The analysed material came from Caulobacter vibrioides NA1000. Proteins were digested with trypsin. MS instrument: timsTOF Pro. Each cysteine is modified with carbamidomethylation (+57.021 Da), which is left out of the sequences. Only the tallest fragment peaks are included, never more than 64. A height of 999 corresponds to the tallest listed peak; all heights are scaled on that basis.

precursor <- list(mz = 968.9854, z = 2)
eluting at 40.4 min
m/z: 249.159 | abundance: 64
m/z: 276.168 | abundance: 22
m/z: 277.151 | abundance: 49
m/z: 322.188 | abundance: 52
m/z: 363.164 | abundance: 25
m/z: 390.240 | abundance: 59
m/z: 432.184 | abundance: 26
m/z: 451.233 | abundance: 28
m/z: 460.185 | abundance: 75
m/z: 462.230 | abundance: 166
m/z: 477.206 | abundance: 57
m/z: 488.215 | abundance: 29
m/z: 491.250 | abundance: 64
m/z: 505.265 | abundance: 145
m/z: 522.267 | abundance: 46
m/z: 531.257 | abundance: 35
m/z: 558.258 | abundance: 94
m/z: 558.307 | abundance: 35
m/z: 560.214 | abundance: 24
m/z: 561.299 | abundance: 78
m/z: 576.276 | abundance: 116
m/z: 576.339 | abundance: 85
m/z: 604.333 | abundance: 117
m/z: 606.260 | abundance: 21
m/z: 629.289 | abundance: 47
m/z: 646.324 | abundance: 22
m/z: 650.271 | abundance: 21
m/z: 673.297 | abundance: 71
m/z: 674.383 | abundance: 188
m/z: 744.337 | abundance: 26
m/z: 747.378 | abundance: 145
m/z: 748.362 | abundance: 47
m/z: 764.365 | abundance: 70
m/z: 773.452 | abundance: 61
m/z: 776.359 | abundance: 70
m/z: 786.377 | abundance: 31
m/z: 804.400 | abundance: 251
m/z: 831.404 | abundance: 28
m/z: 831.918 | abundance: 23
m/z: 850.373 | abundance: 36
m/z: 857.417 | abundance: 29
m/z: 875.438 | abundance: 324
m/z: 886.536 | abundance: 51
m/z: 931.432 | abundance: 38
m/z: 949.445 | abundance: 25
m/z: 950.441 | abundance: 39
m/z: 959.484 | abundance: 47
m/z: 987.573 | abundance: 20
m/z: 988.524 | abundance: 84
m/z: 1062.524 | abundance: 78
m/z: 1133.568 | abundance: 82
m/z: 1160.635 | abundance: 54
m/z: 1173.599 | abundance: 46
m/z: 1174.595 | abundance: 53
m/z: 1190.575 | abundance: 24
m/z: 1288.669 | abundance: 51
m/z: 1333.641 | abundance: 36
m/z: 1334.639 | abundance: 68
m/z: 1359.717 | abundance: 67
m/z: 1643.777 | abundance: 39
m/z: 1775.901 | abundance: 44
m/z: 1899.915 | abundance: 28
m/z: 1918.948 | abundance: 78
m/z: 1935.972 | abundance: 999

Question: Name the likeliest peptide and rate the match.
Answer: YLLDVCGQIAGPQAEFR
Posterior probability: 0.99

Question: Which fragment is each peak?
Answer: {"a2": 249.159, "b2": 277.151, "y2": 322.188, "b3": 390.240, "y3": 451.233, "int(LDVC)": 488.215, "b4": 505.265, "y4": 522.267, "a5": 576.339, "b5": 604.333, "y6": 747.378, "b6": 764.365, "y7": 804.400, "y8-H2O": 857.417, "y8": 875.438, "b8-H2O": 931.432, "b8": 949.445, "y9": 988.524, "b9": 1062.524, "b10": 1133.568, "y11": 1173.599, "y11 13C": 1174.595, "b11": 1190.575, "y12": 1333.641, "y15-NH3": 1643.777}
Further peaks fit a co-eluting peptide: TGFGNVAEGDTLVLVGETR [z=2] - y2 276.168, b4 363.164, y4 462.230, b5 477.206, y5 561.299, b6 576.276, y6 674.383, y7 773.452, b8 776.359, y8 886.536, y12 1288.669, y13 1359.717